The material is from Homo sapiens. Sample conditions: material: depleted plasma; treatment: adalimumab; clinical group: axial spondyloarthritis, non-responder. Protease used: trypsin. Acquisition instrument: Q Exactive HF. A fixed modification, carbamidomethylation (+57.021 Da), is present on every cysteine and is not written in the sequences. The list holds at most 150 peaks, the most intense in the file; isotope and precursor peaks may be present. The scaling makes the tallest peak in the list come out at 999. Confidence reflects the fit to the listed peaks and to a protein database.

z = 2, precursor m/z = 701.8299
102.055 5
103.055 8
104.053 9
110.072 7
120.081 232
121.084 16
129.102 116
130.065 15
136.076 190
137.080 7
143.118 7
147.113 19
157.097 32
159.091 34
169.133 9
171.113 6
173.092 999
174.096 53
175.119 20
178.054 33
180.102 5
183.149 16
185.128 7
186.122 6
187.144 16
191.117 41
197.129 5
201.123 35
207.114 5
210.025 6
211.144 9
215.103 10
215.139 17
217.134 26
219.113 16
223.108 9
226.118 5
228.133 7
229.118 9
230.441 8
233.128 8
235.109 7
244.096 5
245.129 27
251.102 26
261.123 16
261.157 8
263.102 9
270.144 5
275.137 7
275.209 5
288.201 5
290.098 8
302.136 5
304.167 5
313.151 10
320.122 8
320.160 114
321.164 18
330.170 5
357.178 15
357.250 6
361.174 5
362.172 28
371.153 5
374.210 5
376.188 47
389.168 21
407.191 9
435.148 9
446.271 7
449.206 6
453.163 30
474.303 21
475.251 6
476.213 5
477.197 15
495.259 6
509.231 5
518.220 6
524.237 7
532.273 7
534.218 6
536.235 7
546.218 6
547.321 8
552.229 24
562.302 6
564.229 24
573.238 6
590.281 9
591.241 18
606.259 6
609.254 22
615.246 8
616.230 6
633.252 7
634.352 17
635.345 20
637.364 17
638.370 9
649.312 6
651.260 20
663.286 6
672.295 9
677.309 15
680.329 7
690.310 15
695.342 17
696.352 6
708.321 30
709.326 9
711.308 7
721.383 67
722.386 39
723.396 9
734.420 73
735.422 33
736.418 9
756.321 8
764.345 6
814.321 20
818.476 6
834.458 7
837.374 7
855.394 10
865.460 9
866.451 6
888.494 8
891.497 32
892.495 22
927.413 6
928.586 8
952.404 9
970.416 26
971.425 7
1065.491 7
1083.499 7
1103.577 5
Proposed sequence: GVYSSDVFDIFPG (confidence 99%)
Mods: none
Theoretical neutral mass: 1401.6452 Da
Precursor mass error: +0.0 ppm
Share of listed intensity explained: 67%
Cleavages seen: 9 of 12
Organism: Homo sapiens
Precursor neutral mass: 1401.645 Da
Order taken from the database: G1-V2, S5-D6, P12-G13
Labelled peaks: immonium F (120.08) | immonium F isotope (121.08) | a2 (129.10) | immonium Y (136.08) | immonium Y isotope (137.08) | b2 (157.10) | y2 (173.09) | y2 isotope (174.10) | internal DI-CO (201.12) | internal DV (215.10) | internal FP-CO (217.13) | internal YS-CO (223.11) | internal DI (229.12) | internal FD-CO (235.11) | internal FP (245.13) | internal YS (251.10) | internal FD (263.10) | internal SSD (290.10) | internal SDV (302.14) | b3 (320.16) | b3 isotope (321.16) | internal DVF (362.17) | internal FDI (376.19) | internal SSDV (389.17) | b4 (407.19) | internal SDVF (449.21) | internal YSSD (453.16) | b5-H2O (476.21) | internal DVFD (477.20) | b6-H2O (591.24) | b6 (609.25) | a7 (680.33) | b7-H2O (690.31) | y6 (695.34) | y6 isotope (696.35) | b7 (708.32) | b7 isotope (709.33) | b8-H2O (837.37) | b8 (855.39) | b9-H2O (952.40) | b9 (970.42) | b9 isotope (971.43) | b10-H2O (1065.49) | b10 (1083.50)